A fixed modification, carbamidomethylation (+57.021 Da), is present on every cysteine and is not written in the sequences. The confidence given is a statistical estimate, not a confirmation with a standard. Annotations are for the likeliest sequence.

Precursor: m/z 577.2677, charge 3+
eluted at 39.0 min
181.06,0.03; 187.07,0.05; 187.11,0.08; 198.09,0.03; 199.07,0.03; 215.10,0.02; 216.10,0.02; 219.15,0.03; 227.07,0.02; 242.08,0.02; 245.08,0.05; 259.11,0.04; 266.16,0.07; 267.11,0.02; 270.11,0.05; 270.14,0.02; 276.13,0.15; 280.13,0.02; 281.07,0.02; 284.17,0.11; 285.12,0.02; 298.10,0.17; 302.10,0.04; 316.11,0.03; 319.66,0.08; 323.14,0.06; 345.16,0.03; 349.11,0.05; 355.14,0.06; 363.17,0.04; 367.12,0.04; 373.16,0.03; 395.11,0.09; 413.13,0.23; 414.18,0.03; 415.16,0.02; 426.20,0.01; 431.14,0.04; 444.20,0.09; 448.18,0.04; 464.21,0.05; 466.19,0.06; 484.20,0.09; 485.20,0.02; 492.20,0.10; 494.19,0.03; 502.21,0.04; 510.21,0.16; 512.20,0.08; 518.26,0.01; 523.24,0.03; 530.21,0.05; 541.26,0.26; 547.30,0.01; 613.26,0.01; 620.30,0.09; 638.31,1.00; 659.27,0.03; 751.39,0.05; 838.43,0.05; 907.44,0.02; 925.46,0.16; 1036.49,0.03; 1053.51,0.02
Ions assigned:
- 187.07: b(2)
- 187.11: internal-DV-CO
- 198.09: internal-QS-H2O
- 215.10: internal-DV
- 216.10: internal-QS
- 227.07: internal-ED-H2O
- 245.08: internal-ED
- 266.16: y(2)-H2O
- 276.13: internal-FQ
- 284.17: y(2)
- 298.10: b(3)-H2O
- 302.10: internal-GED
- 319.66: y(5)²⁺
- 345.16: internal-FQS-H2O
- 355.14: internal-PPC
- 363.17: internal-FQS
- 413.13: b(4)-H2O
- 431.14: b(4)
- 444.20: y(3)
- 492.20: internal-PPCH
- 502.21: a(5)
- 512.20: b(5)-H2O
- 518.26: y(9)-H2O²⁺
- 523.24: y(4)-H2O
- 530.21: b(5)
- 541.26: y(4)
- 638.31: y(5)
- 659.27: b(6)-H2O
- 751.39: y(6)
- 907.44: y(8)-H2O
- 925.46: y(8)
- 1036.49: y(9)-NH3
- 1053.51: y(9)
Ranking:
  EGEDVFQSSLPPCHK | near certain
Chemical formula: C74H112N20O26S
Calculated monoisotopic mass: 1728.7777 Da
Precursor mass error: +2.0 ppm
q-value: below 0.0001
From protein: Flagellum targeting protein kharon1 (LMXM_36_5850, E9AU20)
Organism: Leishmania mexicana
Residues whose order the peaks leave open: E1-G2, E3-D4, H14-K15

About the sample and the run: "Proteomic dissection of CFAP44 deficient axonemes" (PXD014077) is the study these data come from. The sample originates from Leishmania mexicana MHOM/GT/2001/U1103. Conditions of this sample: strain: MHOM/GT/2001/U1103 Cas9 T7; material: flagellar skeletons (axonemes) of promastigotes; genotype: parental (Cas9 T7); extract: detergent- and salt-insoluble flagellar skeleton fraction. Digested with trypsin. Tandem mass spectra were obtained on Q Exactive by means of HCD fragmentation.